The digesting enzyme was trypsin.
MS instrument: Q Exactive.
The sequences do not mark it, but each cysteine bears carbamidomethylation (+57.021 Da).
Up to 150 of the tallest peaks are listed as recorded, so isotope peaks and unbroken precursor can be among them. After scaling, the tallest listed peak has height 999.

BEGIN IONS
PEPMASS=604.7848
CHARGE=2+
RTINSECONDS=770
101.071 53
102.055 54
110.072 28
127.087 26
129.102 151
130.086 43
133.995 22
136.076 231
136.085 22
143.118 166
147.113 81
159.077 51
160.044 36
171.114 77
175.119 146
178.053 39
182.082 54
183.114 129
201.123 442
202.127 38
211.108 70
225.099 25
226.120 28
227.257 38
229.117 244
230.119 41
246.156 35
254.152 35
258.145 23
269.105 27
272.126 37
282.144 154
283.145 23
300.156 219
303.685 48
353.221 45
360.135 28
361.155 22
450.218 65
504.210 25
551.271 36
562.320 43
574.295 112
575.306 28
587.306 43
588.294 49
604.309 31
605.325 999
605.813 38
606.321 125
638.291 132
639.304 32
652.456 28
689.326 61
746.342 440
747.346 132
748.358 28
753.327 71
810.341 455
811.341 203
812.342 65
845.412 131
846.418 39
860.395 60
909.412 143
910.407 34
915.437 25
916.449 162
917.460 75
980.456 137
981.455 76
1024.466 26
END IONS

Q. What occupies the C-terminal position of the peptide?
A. Arginine, symbol R.

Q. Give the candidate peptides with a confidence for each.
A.
#1 EVAVGDSTGM[Oxidation]AR, probability 99%

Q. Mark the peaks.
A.
810.341	y8
201.123	a2
746.342	y8-CH4SO
229.117	b2
300.156	b3
811.341	y8 M+1
143.118	internal VA-CO
916.449	y10-CH4SO
282.144	b3-H2O
175.119	y1
909.412	y9
980.456	y10
638.291	y6
747.346	y8-CH4SO M+1
845.412	y9-CH4SO
574.295	y6-CH4SO
171.114	internal VA
981.455	y10 M+1
917.460	y10-CH4SO M+1
753.327	y7
211.108	b2-H2O
450.218	y4
812.342	y8 M+2
689.326	y7-CH4SO
102.055	a1
159.077	internal TG
230.119	b2 M+1
846.418	y9-CH4SO M+1
202.127	a2 M+1
272.126	internal VGD
551.271	y5
246.156	y2
283.145	b3-H2O M+1

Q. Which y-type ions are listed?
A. y1, y2, y4, y5, y6, y7, y8, y9 and y10.

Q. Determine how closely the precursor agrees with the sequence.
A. Taking 604.7824 as the calculated m/z, the error equals +3.9 ppm.

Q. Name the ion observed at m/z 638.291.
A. The annotation at m/z 638.291 is y6, which stands for the last 6 residues (STGMAR), charge 1+.